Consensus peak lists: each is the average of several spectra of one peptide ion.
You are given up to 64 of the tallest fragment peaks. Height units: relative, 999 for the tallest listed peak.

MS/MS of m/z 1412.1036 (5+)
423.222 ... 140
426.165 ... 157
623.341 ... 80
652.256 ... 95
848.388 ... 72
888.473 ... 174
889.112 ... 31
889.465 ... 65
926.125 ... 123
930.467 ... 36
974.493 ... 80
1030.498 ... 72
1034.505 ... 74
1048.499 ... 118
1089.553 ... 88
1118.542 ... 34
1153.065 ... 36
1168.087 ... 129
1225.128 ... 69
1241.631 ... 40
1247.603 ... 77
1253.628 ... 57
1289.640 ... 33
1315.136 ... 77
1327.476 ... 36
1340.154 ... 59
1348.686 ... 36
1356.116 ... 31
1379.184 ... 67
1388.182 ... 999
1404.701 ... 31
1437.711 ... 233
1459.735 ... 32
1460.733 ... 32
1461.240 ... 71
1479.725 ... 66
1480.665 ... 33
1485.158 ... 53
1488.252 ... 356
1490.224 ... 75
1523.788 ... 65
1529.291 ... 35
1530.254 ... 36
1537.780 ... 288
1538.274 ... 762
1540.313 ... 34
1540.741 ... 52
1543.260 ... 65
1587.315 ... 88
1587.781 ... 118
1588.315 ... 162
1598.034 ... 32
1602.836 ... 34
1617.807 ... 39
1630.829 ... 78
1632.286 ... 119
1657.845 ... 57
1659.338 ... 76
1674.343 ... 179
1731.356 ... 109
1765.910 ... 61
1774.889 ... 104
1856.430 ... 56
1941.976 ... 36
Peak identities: y11+++ (423.22), b3 (426.17), internal PEPVTV (623.34), b5 (652.26), b7 (848.39), y8 (888.47), y8 isotope (889.47), b9-H2O (1030.50), b9 (1048.50), b23++ (1247.60), y25-H2O++ (1379.18), y25++ (1388.18), b27++ (1437.71), y27-NH3++ (1479.73), y27++ (1488.25), y28-NH3++ (1529.29), y28++ (1537.78), y28++ isotope (1538.27), y29++ (1587.32), y30++ (1630.83), y31++ (1674.34), y33-NH3++ (1765.91)
Interpretation: DYFPEPVTVSWN[+0.9840]SGALTSGVHTFPAVLQSSGLYSLSSVVTVPSSSLGTQTYIC[+57.0215]NVNHKPSNTKVDK
Confidence: outside chance
Close rivals: DYFPEPVTVSWNSGALTSGVHTFPAVLQ[+0.9840]SSGLYSLSSVVTVPSSSLGTQTYIC[+57.0215]NVNHKPSNTKVDK (outside chance)
The peaks do not settle the modification site.

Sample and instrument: Fragmentation by HCD.